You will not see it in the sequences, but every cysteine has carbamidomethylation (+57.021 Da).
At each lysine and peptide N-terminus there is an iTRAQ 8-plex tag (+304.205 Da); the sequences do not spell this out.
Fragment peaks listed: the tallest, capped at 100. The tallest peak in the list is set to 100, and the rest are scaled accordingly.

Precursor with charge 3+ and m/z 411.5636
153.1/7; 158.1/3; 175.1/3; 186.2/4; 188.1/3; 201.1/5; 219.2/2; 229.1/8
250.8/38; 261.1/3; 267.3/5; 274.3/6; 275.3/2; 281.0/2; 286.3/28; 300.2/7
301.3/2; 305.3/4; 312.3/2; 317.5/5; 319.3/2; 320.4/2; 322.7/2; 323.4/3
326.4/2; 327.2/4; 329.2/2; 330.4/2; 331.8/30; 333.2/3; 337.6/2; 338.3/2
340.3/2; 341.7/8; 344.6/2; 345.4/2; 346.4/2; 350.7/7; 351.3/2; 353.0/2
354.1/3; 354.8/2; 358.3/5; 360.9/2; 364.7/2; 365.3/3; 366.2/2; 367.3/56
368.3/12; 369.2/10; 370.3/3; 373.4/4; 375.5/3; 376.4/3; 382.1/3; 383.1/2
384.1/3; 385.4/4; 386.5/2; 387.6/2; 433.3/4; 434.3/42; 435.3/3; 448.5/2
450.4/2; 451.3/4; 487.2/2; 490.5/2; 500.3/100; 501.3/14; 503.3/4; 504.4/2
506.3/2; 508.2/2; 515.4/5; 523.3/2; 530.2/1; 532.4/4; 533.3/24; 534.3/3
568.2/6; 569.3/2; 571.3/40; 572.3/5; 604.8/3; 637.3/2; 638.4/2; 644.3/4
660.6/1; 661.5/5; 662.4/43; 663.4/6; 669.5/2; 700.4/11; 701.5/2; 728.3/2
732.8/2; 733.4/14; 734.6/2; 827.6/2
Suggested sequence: EVEAPEVR - 99%
Mods: only the fixed ones
Theoretical neutral mass: 1231.6715 Da
Bonds covered: 6 of 7
Neutral mass: 1231.669 Da
Ions assigned: 158.1 (y1-NH3), 175.1 (y1), 250.8 (y4^2), 274.3 (y2), 286.3 (y5^2), 331.8 (b3^2), 341.7 (y6-H2O^2), 350.7 (y6^2), 367.3 (b4^2), 434.3 (b1), 435.3 (b1 isotope), 500.3 (y4), 501.3 (y4 isotope), 515.4 (b2-H2O), 533.3 (b2), 534.3 (b2 isotope), 571.3 (y5), 572.3 (y5 isotope), 662.4 (b3), 663.4 (b3 isotope), 700.4 (y6), 701.5 (y6 isotope), 733.4 (b4), 734.6 (b4 isotope)

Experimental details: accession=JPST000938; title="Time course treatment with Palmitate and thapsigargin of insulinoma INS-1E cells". The sample derives from Rattus rattus. Sample details: material: INS-1E insulinoma cells; strain: INS-1E. Digestion enzyme: trypsin. The peptide ions were fragmented by CID; the mass spectrometer was LTQ Orbitrap Velos. MS2 resolution: low (0.5 m/z tolerance).